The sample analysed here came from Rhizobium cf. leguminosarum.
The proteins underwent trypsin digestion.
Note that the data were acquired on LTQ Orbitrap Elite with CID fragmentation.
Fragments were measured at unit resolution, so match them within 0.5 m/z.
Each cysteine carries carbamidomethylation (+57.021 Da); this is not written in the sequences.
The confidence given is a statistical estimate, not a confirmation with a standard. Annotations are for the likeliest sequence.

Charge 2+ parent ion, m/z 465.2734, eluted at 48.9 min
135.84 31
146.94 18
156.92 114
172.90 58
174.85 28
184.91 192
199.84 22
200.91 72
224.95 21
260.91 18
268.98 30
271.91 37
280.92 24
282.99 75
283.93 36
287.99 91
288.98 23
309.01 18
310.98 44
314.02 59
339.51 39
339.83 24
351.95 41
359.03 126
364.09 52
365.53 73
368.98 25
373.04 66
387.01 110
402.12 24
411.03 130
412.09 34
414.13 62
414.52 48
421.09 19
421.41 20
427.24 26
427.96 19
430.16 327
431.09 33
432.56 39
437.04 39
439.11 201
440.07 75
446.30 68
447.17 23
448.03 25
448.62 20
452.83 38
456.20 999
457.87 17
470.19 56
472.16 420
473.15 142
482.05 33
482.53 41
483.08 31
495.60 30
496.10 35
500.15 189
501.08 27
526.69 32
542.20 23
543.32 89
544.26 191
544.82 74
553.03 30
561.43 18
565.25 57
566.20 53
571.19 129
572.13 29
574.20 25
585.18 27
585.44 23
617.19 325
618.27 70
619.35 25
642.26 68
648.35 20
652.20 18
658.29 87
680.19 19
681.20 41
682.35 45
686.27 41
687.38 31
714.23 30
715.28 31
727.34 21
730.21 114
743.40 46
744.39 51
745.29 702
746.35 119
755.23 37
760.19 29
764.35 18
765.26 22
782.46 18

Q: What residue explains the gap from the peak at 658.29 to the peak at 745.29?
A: Delta = 87.00; match: serine (S) (residue mass 87.03).

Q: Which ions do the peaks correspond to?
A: y2 +IR (287.99) | y3 +A (359.03) | y4 +A (430.16) | y5 +I (543.32) | y6 +D (658.29) | y7 +S (745.29) | b2 +AL (184.91) | b4 +SD (387.01) | b5 +I (500.15) | b6 +A (571.19) | b7 +A (642.26) | b8 +I (755.23) | a5 (472.16) | y1-H2O or a2 (156.92) | p-H2O^2 (456.20) | y4+i (431.09) | b5+i (501.08) | b6+i (572.13) | y7+i (746.35)

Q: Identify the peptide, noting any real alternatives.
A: ALSDIAAIR
Estimated confidence: firm

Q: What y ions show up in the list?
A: y2, y3, y4, y5, y6 and y7.

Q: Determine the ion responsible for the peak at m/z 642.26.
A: m/z 642.26: b7, the first 7 residues (ALSDIAA), charge 1+.

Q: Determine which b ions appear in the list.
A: b2, b4, b5, b6, b7 and b8.